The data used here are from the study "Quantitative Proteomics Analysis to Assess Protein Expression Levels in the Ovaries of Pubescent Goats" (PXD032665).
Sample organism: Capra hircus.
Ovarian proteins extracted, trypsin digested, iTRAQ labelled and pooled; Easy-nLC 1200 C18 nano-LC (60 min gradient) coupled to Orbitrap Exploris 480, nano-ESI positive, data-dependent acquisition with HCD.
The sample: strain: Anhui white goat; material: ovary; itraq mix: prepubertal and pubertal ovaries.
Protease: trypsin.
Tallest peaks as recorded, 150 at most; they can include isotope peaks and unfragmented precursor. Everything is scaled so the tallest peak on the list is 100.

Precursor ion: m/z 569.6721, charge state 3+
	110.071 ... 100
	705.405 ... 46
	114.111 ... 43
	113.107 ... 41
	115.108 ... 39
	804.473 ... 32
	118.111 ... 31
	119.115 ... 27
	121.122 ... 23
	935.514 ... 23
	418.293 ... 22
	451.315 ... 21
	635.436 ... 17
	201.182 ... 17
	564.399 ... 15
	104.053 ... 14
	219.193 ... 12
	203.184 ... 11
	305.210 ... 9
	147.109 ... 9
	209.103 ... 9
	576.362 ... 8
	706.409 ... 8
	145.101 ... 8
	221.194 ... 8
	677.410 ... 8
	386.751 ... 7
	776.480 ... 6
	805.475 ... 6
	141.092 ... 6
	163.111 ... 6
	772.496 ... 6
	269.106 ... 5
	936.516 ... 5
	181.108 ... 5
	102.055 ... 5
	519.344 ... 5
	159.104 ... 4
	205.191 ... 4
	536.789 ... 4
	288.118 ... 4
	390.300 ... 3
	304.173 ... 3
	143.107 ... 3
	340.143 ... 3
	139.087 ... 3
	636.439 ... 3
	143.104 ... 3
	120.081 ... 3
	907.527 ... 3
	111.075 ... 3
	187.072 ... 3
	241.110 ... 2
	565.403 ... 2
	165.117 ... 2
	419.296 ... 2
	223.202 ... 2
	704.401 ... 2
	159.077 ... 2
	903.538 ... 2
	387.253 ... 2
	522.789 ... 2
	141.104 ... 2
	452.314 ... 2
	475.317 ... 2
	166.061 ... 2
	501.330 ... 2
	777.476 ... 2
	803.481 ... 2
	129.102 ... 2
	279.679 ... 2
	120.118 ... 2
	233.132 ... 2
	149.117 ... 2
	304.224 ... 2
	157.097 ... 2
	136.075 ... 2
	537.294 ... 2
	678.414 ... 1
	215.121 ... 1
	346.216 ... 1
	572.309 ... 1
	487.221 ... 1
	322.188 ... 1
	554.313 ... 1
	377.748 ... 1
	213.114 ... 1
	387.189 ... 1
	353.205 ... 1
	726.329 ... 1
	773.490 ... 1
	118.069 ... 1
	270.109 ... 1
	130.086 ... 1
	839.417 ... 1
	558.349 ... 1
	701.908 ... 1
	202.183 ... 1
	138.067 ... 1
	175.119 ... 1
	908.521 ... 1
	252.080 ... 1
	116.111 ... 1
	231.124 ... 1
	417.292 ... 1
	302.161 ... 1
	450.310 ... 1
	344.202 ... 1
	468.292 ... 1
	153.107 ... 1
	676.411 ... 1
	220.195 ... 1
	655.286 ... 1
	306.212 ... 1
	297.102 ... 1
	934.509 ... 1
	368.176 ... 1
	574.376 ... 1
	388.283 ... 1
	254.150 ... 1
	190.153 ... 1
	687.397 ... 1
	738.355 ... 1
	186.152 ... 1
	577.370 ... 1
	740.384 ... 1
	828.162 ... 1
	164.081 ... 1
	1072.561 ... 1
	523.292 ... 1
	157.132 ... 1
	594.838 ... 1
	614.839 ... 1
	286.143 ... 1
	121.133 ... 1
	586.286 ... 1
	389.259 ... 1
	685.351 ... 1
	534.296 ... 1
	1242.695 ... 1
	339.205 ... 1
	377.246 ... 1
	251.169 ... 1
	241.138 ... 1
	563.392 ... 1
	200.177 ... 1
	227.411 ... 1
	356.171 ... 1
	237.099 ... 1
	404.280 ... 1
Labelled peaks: [(451.32, "y1 +K[iTRAQ8plex]"), (564.40, "y2 +L"), (635.44, "y3 +A"), (772.50, "y4 +H"), (386.75, "y4++"), (903.54, "y5 +M"), (594.84, "y8++ +GEV"), (418.29, "b1 +[iTRAQ8plex]-I"), (519.34, "b2 +T"), (576.36, "b3 +G"), (705.41, "b4 +E"), (804.47, "b5 +V"), (935.51, "b6 +M"), (1072.56, "b7 +H"), (536.79, "b7++"), (572.31, "b8++ +A"), (501.33, "b2-H2O"), (558.35, "b3-H2O"), (687.40, "b4-H2O"), (390.30, "a1"), (677.41, "a4"), (776.48, "a5"), (159.08, "internal-TG"), (181.11, "internal-HA-CO"), (187.07, "internal-GE"), (209.10, "internal-HA"), (241.11, "internal-MH-CO"), (269.11, "internal-MH"), (270.11, "internal-TGE-H2O"), (288.12, "internal-TGE"), (322.19, "internal-HAL"), (340.14, "internal-MHA"), (368.18, "internal-VMH"), (102.06, "immonium E"), (104.05, "immonium M"), (110.07, "immonium H"), (305.21, "cleaved tag"), (113.11, "reporter"), (114.11, "reporter"), (115.11, "reporter"), (116.11, "reporter"), (118.11, "reporter"), (119.12, "reporter"), (120.12, "reporter"), (121.12, "reporter"), (111.08, "immonium H M+1"), (306.21, "cleaved tag M+1"), (387.25, "y4++ M+1"), (419.30, "b1 M+1"), (452.31, "y1 M+1"), (537.29, "b7++ M+1"), (565.40, "y2 M+1"), (577.37, "b3 M+1"), (636.44, "y3 M+1"), (678.41, "a4 M+1"), (706.41, "b4 M+1"), (777.48, "a5 M+1"), (805.48, "b5 M+1"), (936.52, "b6 M+1")]
Suggested sequence: [iTRAQ8plex]-ITGEVMHALK[iTRAQ8plex] [0.99]
Chemical formula: C62[13C]14H131N19[15N]2O20S; Calculated mass: 1706.0010 Da; Share of listed intensity explained: 78%; Neutral mass: 1705.994 Da; Residues the ladder does not order: none